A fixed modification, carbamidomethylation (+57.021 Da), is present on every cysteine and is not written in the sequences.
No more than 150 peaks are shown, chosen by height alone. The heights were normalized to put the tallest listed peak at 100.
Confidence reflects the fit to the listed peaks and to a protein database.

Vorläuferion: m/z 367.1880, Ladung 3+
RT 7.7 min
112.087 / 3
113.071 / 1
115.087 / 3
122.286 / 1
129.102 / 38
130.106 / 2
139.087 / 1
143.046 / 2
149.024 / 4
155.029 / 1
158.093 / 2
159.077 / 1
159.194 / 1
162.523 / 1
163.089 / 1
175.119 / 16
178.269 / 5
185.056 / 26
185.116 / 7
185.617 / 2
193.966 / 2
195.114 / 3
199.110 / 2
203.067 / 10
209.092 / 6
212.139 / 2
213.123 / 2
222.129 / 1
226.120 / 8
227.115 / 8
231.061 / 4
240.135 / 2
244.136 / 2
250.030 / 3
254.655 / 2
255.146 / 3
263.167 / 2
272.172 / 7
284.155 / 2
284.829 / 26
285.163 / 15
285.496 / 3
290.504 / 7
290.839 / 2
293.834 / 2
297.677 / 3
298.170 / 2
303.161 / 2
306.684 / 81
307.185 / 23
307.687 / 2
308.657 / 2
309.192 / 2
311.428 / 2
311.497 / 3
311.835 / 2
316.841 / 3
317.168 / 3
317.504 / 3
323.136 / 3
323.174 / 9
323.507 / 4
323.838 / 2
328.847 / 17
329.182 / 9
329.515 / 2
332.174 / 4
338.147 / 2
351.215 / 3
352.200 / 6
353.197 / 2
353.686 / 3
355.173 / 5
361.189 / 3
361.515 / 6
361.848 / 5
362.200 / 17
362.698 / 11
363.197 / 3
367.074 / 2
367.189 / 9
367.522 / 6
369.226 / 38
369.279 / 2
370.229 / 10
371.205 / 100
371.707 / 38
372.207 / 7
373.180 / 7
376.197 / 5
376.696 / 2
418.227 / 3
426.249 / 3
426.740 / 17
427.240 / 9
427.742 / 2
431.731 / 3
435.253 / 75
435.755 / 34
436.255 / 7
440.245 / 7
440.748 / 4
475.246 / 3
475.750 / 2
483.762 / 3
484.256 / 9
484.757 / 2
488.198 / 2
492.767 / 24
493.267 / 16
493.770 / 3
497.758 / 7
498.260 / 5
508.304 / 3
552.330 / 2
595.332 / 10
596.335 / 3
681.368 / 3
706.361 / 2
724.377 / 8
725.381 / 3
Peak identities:
| m/z | ion |
|---|---|
| 112.087 | imm(R-NH3) |
| 158.093 | y1-NH3+ |
| 175.119 | y1+ |
| 185.116 | y3++ |
| 185.617 | y3++ 13C |
| 195.114 | int(PP) |
| 203.067 | a2+ |
| 231.061 | b2+ |
| 254.655 | y4-NH3++ |
| 255.146 | y2-NH3+ |
| 263.167 | y4++ |
| 272.172 | y2+ |
| 290.504 | y7+++ |
| 290.839 | y7+++ 13C |
| 297.677 | y5-H2O++ |
| 298.170 | y5-NH3++ |
| 306.684 | y5++ |
| 307.185 | y5++ 13C |
| 307.687 | y5++ 13C2 |
| 328.847 | y8+++ |
| 329.182 | y8+++ 13C |
| 329.515 | y8+++ 13C2 |
| 351.215 | y3-H2O+ |
| 352.200 | y3-NH3+ |
| 361.189 | prec-H2O+++ |
| 361.515 | prec-NH3+++ |
| 361.848 | prec-NH3+++ 13C |
| 362.200 | y6-H2O++ |
| 362.698 | y6-H2O++ 13C |
| 363.197 | y6-H2O++ 13C2 |
| 367.189 | prec+++ |
| 367.522 | prec+++ 13C |
| 369.226 | y3+ |
| 370.229 | y3+ 13C |
| 371.205 | y6++ |
| 371.707 | y6++ 13C |
| 372.207 | y6++ 13C2 |
| 426.249 | y7-H2O++ |
| 426.740 | y7-NH3++ |
| 427.240 | y7-NH3++ 13C |
| 427.742 | y7-NH3++ 13C2 |
| 435.253 | y7++ |
| 435.755 | y7++ 13C |
| 436.255 | y7++ 13C2 |
| 483.762 | y8-H2O++ |
| 484.256 | y8-NH3++ |
| 484.757 | y8-NH3++ 13C |
| 488.198 | b4+ |
| 492.767 | y8++ |
| 493.267 | y8++ 13C |
| 493.770 | y8++ 13C2 |
| 508.304 | y4-NH3+ |
| 595.332 | y5-NH3+ |
| 596.335 | y5-NH3+ 13C |
| 724.377 | y6-NH3+ |
| 725.381 | y6-NH3+ 13C |
Sequence: DDKESRPPR - high
Molecular formula: C44H74N16O17; Bonds covered: 8 of 8; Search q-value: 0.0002; Protein match: Histone-lysine N-methyltransferase EZH2 (EZH2, Q15910); Position in protein: 208-216

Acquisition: The sample was taken from Homo sapiens. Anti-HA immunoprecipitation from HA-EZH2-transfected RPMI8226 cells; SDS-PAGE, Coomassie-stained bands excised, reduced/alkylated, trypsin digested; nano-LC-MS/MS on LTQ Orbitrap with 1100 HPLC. Experimental condition: strain: RPMI8226; material: myeloma cell line immunoprecipitate; genotype: transfected with HA-EZH2 plasmid; treatment: anti-HA immunoprecipitation (bait HA-EZH2); extract: anti-HA immunoprecipitate, SDS-PAGE gel band, trypsin digest. Cleavage enzyme: trypsin. Acquired on LTQ Orbitrap with HCD.